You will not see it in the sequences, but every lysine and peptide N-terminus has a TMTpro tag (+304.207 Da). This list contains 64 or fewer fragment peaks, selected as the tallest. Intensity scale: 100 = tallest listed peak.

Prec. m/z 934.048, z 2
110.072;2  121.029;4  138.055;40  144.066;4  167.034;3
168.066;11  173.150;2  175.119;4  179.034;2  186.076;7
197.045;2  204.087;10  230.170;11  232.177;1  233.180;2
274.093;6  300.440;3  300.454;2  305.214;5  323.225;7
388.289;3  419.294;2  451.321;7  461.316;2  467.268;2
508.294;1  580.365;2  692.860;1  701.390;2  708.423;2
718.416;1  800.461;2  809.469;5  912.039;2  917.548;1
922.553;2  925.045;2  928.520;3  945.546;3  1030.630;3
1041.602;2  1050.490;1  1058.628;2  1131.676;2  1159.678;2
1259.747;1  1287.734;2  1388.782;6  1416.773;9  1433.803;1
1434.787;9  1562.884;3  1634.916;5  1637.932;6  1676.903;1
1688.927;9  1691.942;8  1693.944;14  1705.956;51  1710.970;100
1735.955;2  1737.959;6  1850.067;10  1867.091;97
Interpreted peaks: 1867.091: precursor, 1416.773: b9, 451.321: y1, 1388.782: y9-H2O, 305.214: tag ion, 809.469: y4, 928.520: b5-NH3, 945.546: b5, 1030.630: a6, 1287.734: b8, 461.316: b1, 580.365: y2, 1058.628: b6, 925.045: precursor-H2O++, 1041.602: b6-NH3, 701.390: b3-NH3, 1131.676: y7-H2O, 922.553: y5, 1159.678: b7, 800.461: b4-NH3, 708.423: y3, 917.548: a5, 1259.747: a8, 718.416: b3
Assignment: REQVQITQEK
Estimated probability: 0.90
Runners-up: none in contention
Modifications: only the fixed ones
Chemical formula: C68[13C]14H141N19[15N]4O25
Monoisotopic mass: 1866.0820 Da
Bond coverage: 7 of 9

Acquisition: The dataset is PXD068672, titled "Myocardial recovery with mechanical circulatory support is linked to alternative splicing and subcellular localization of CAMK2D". Species of origin: Homo sapiens. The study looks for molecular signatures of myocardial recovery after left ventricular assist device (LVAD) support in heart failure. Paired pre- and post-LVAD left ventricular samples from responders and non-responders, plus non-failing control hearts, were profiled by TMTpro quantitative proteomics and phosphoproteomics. SP3 digestion with Lys-C/trypsin, serial TiO2 then Fe-NTA phosphopeptide enrichment, TMTpro labelling, high-pH reversed-phase fractionation into 12 fractions, nanoLC C18 on Q Exactive HF-X, MS2 by HCD. Sample conditions: material: left ventricular myocardium. The protein sample was treated with trypsin for digestion. Data were collected on Q Exactive HF-X. The peak lists were processed by MaxQuant, which moves fragments of known charge to their 1+ m/z.